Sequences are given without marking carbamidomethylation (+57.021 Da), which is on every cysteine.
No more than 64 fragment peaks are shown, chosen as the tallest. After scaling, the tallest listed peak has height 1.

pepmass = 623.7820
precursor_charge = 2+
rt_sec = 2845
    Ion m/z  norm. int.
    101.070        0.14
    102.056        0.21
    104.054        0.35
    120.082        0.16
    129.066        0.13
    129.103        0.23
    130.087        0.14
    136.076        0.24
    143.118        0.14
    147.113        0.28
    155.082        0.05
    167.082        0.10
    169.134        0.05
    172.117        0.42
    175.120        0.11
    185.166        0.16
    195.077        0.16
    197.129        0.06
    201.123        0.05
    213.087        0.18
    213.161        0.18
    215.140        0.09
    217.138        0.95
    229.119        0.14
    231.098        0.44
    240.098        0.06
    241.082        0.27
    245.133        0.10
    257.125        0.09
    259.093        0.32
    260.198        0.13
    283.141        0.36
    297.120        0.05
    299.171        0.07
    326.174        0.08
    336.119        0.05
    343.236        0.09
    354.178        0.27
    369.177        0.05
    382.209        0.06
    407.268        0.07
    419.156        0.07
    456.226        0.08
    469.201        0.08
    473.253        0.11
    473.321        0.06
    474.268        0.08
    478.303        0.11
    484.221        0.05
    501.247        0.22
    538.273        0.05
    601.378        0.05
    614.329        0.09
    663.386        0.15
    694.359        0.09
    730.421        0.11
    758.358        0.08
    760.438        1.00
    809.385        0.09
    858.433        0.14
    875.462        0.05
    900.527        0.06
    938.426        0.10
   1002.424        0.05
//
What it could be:
  MLEDGYMM(ox)LK	0.50
  MLEDGYM(ox)MLK	0.45
The site of the modification is ambiguous.
From protein: Electron transfer flavoprotein alpha/beta-subunit N-terminal domain-containing protein (HMPREF9195_00089, A0AA87NU80) | Observed mass: 1245.549 Da
Explained peaks, taking the likeliest candidate: 102.056: imm. E | 104.054: imm. M | 129.103: y1-H2O | 130.087: y1-NH3 | 136.076: imm. Y | 147.113: y1 | 217.138: a2 | 245.133: b2 | 260.198: y2 | 336.119: DGY internal | 343.236: y3-CH4SO | 538.273: y4 | 694.359: y6-CH4SO | 758.358: y6 | 809.385: y7-CH4SO | 938.426: y8-CH4SO | 1002.424: y8
Apparently also in the isolation window: EEIDPGQAFIK, 2+, precursor 623.82. Ions: 259.093: b2 | 407.268: y3 | 478.303: y4 | 663.386: y6 | 760.438: y7 | 875.462: y8

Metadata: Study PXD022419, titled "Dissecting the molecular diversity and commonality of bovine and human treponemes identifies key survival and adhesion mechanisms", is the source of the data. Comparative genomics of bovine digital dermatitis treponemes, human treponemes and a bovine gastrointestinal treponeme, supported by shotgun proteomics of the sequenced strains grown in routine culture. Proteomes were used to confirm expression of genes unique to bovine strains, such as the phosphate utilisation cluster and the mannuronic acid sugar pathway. Sample conditions: material: cell pellet. The peptides come from proteins digested with trypsin. Instrument: Q Exactive.